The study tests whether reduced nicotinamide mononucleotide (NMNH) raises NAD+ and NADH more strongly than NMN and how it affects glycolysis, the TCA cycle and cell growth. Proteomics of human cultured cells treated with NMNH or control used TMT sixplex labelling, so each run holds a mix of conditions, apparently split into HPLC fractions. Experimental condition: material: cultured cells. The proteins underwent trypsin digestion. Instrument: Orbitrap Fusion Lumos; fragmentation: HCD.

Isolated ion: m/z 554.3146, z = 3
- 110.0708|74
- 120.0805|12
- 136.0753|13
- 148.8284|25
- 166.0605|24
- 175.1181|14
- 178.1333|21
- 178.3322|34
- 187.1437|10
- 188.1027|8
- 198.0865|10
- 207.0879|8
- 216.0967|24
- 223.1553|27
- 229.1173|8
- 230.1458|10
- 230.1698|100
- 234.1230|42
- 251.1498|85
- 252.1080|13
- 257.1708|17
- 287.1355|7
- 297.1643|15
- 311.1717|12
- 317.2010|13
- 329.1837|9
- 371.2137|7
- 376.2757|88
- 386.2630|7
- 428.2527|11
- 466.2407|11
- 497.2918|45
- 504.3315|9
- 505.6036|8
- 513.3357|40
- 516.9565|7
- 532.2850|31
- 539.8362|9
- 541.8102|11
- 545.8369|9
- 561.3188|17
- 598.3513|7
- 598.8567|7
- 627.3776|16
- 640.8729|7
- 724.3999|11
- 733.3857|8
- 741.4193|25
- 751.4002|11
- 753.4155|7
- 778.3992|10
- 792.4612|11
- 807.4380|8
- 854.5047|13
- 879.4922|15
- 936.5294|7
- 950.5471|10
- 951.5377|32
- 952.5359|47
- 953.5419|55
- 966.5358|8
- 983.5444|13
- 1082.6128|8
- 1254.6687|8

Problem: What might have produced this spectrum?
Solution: LHNTIVEINNHK(+229.16) [0.99]

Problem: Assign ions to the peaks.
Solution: 230.1698 = whole tag, 376.2757 = y1, 251.1498 = b2, 110.0708 = Imm-H, 513.3357 = y2, 223.1553 = a2, 741.4193 = y4, 561.3188 = b5-H2O, 257.1708 = y2²⁺, 627.3776 = y3, 854.5047 = y5, 983.5444 = y6, 311.1717 = int. NTI-H2O, 541.8102 = y7²⁺, 428.2527 = int. NTIV, 724.3999 = y4-NH3, 466.2407 = b4, 329.1837 = int. NTI, 807.4380 = b7, 1082.6128 = y7, 371.2137 = y4²⁺, 598.8567 = y8²⁺ M+1, 598.3513 = y8²⁺

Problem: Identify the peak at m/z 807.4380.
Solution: That's b7 at m/z 807.4380, in other words the first 7 residues (LHNTIVE), charge 1+.